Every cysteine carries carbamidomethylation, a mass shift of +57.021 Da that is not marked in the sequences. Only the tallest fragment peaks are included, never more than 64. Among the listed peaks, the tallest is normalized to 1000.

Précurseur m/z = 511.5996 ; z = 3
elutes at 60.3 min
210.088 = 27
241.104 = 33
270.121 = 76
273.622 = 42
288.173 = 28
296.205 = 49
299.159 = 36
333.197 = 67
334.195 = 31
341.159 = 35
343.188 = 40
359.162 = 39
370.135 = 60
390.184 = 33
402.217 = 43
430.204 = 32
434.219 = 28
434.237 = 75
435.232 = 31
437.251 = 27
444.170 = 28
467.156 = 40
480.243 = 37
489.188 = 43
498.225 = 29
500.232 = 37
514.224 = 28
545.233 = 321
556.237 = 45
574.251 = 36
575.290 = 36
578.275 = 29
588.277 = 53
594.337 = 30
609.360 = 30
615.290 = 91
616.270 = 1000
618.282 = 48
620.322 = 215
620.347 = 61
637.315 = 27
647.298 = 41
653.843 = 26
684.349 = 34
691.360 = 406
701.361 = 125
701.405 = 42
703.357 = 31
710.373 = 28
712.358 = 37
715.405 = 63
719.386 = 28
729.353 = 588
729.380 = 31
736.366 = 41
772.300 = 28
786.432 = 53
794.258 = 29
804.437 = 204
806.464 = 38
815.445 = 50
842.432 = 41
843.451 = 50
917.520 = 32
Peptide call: SRGEDAIIAWTWK (very strong, 99%)
Precursor mass error: -0.9 ppm
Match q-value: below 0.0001
Stretches of unproven order: S1-E4, W12-K13
Fragment annotation:
333.197,y2
430.204,b4
434.237,y3
545.233,b5
588.277,a6
616.270,b6
620.322,y4
691.360,y5
701.361,a7
729.353,b7
786.432,y6-18
804.437,y6
842.432,b8
917.520,y7

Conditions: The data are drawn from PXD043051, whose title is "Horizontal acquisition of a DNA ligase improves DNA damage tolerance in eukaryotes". The sample originates from Adineta vaga. Digestion: trypsin. Instrument of acquisition: timsTOF Pro.